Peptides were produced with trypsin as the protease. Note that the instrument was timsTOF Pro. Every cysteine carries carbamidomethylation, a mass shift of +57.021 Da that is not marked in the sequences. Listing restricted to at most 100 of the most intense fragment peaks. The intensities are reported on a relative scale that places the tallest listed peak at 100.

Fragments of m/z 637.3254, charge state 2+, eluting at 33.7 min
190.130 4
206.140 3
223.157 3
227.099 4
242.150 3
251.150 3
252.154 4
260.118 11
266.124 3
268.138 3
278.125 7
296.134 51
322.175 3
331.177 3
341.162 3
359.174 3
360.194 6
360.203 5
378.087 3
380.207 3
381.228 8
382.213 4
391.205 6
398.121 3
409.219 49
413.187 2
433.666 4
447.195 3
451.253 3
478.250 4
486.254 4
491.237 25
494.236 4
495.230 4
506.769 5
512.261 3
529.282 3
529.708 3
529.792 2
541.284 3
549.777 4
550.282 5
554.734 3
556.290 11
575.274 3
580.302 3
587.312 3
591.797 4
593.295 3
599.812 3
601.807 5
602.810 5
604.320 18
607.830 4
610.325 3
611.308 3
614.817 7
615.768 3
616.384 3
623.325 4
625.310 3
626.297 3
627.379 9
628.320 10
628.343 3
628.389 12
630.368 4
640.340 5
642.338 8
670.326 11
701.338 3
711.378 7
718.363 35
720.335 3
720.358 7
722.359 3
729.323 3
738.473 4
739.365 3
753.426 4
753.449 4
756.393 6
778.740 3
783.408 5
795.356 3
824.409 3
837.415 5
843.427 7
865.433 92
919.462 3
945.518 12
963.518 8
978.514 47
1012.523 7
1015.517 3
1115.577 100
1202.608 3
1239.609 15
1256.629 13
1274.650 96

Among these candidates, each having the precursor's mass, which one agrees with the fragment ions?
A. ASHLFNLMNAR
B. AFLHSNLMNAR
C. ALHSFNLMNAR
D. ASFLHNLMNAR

Answer: A (ASHLFNLMNAR). The b and y ions that match come to 14 for A, 10 for B, 12 for C and 11 for D.

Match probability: 99%
Explained peaks:
1115.577 → y9
865.433 → y7
296.134 → b3
409.219 → b4
978.514 → y8
718.363 → y6
491.237 → y4
604.320 → y5
556.290 → b5
670.326 → b6
628.320 → parent-H2O++
642.338 → a6
278.125 → b3-H2O
391.205 → b4-H2O
601.807 → y10++
783.408 → b7
550.282 → y9-NH3++ isotope
360.203 → y3
549.777 → y9-NH3++
223.157 → internal-HL-CO
251.150 → internal-HL
701.338 → y6-NH3
359.174 → internal-NLM
593.295 → y10-NH3++
268.138 → a3
512.261 → internal-HLFN
1202.608 → y10